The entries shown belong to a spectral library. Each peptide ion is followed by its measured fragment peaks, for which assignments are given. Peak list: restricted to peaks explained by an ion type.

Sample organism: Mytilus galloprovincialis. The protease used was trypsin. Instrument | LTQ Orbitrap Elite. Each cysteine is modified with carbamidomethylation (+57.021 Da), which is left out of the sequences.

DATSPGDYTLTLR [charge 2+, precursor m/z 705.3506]
136.076	248	imm Y
159.076	828	a_2
175.119	270	y_1
187.071	377	b_2
187.144	134	TL-CO internal
215.139	129	TL internal
242.114	85	SPG internal
265.121	78	YT internal
270.108	904	b_3-H2O
336.118	103	GDY internal
389.251	125	y_3
433.172	192	PGDY internal
534.221	123	PGDYT internal
603.383	161	y_5
766.444	618	y_6
881.468	252	y_7
938.496	886	y_8
1035.549	999	y_9
1122.573	239	y_10
Assignment confidence: 0.99

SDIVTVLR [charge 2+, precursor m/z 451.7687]
158.092	131	y_1-NH3
173.129	297	VT-CO internal
175.071	256	a_2
175.119	679	y_1
183.113	162	VT-H2O internal
185.165	244	IV-CO internal
201.124	500	VT internal
203.066	333	b_2
213.159	152	IV internal
271.176	505	y_2-NH3
288.203	122	y_2
296.195	46	IVT-H2O internal
314.209	71	IVT internal
316.151	45	b_3
387.272	172	y_3
470.310	68	y_4-H2O
471.290	74	y_4-NH3
488.319	966	y_4
569.377	114	y_5-H2O
587.387	999	y_5
700.474	290	y_6
Assignment confidence: 0.99